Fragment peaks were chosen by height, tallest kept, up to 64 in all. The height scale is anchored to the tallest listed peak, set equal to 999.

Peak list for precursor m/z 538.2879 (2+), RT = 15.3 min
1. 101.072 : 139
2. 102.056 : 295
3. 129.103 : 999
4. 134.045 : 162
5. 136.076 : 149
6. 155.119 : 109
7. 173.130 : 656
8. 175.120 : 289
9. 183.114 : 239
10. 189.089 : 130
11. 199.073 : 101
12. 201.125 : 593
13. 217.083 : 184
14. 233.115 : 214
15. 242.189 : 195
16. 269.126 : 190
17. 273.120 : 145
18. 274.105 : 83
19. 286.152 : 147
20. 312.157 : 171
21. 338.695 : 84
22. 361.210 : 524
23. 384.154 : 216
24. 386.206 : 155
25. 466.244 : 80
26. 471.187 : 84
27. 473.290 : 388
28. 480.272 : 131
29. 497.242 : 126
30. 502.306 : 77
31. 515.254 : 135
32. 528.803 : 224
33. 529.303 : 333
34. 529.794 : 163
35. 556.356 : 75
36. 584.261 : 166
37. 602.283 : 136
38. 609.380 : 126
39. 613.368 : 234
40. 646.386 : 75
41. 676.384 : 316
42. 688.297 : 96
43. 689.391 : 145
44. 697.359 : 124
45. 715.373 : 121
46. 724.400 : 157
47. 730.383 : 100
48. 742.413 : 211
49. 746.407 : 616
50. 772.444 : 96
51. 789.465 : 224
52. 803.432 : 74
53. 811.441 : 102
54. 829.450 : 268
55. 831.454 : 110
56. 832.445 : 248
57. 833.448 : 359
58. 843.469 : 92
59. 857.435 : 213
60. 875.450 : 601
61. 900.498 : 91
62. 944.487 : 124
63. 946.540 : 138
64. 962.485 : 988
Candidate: LSEGSQLKVD
Confidence: 99%
Mods: none | Molecular formula: C45H78N12O18 | Calculated monoisotopic mass: 1074.5557 Da | Error: +5.1 ppm | Explained intensity: 49% | Cleavages seen: 8 of 9 | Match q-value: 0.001
Explained peaks:
mz,ion
101.072,imm Q
102.056,imm E
134.045,y1
173.130,a2
183.114,b2-H2O
189.089,internal SE-CO
199.073,internal SE-H2O
201.125,b2
217.083,internal SE
233.115,y2
242.189,internal LK
273.120,internal GSQ
274.105,internal SEG
312.157,b3-H2O
361.210,y3
386.206,internal GSQL
602.283,b6
689.391,y6
697.359,b7-H2O
715.373,b7
746.407,y7
843.469,b8
857.435,y8-H2O
875.450,y8
962.485,y9

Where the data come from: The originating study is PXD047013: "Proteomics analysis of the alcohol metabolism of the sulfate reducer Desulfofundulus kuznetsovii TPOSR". Taxon: Desulfofundulus sp. TPOSR. Recorded for this sample: strain: TPOSR (DSM 110707); genome: GCF_011393055.1; material: cells; time: mid-exponential phase. Proteolytic enzyme: trypsin. Mass spectrometer: Orbitrap Exploris 480. Fragmentation method: HCD.